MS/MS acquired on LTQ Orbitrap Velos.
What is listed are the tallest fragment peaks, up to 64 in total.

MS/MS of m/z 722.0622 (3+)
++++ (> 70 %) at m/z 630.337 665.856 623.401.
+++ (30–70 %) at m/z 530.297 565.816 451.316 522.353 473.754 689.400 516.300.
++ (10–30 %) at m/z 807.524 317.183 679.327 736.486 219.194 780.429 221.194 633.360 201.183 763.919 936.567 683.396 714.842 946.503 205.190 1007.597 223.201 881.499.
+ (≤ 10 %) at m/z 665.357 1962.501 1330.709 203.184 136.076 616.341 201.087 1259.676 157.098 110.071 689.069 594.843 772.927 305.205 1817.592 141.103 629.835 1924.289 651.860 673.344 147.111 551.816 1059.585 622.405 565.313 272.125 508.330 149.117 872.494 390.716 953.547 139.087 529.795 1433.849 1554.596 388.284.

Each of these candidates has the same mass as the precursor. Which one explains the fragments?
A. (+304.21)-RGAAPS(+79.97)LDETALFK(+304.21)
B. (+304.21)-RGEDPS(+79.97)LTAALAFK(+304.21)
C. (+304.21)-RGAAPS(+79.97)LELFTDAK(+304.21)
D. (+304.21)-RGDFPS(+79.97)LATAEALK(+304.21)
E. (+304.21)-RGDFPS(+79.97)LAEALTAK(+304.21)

Select E ((+304.21)-RGDFPS(+79.97)LAEALTAK(+304.21)).

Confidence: 99%
Assigned peaks: 630.337 b9-H3PO4++, 665.856 b10-H3PO4++, 623.401 y3, 530.297 b7-H3PO4++, 565.816 b8-H3PO4++, 451.316 y1, 522.353 y2, 473.754 b6-H3PO4++, 689.400 p-H3PO4+++, 807.524 y5, 317.183 b3++, 679.327 b9++, 736.486 y4, 780.429 b4, 633.360 b3, 936.567 y6, 714.842 b10++, 946.503 b6-H3PO4, 1007.597 y7, 1330.709 b10-H3PO4, 201.087 internal-AE, 1259.676 b9-H3PO4, 772.927 b12-H3PO4++, 1059.585 b7-H3PO4, 272.125 internal-AEA, 390.716 b4++